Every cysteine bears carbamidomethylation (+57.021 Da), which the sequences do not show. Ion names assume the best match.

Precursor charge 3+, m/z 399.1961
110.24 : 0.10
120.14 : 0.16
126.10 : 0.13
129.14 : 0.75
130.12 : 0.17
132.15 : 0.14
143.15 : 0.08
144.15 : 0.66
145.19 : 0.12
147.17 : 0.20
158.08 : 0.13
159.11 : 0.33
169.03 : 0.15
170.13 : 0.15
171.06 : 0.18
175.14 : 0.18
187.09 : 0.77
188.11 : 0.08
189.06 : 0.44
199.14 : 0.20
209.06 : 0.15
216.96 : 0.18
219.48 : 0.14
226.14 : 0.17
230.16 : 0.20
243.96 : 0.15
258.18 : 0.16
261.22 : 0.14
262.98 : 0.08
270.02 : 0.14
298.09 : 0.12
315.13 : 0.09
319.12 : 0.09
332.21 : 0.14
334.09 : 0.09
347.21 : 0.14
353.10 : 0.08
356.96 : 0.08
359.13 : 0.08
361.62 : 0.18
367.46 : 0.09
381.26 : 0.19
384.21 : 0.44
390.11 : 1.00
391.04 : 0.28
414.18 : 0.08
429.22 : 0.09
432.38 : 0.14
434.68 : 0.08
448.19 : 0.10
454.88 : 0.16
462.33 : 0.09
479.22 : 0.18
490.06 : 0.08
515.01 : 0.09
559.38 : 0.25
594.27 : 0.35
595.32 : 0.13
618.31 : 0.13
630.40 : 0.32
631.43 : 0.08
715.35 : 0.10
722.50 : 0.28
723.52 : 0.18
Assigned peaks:
- y1-H2O, 129.14
- a2, 189.06
- y5, 594.27
- imm. W, 159.11
- y6, 722.50
- y1, 147.17
- y4, 479.22
- y6(2+), 361.62
- b2, 216.96
- imm. F, 120.14
- y7(2+), 454.88
- y2, 261.22
- y3, 332.21
- y5 13C, 595.32
- b6(2+), 359.13
First choice: DTAWKDFANK
Probability: 0.99
PTMs: none
Theoretical neutral mass: 1194.5669 Da
Intensity explained: 29%
Bonds covered: 8 of 9
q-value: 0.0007
Source protein: C4-dicarboxylate ABC transporter (dctP, A0A1S1P477)
Position in protein: 316-325

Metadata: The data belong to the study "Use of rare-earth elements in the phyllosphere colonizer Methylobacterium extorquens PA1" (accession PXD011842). The sample was obtained from Methylorubrum extorquens PA1. Sample details: strain: PA1; material: bacterial cells; setting: in planta (Arabidopsis thaliana phyllosphere). The proteins underwent trypsin digestion. Instrument: Orbitrap Fusion; fragmentation: HCD. Fragment tolerance: 0.5 m/z.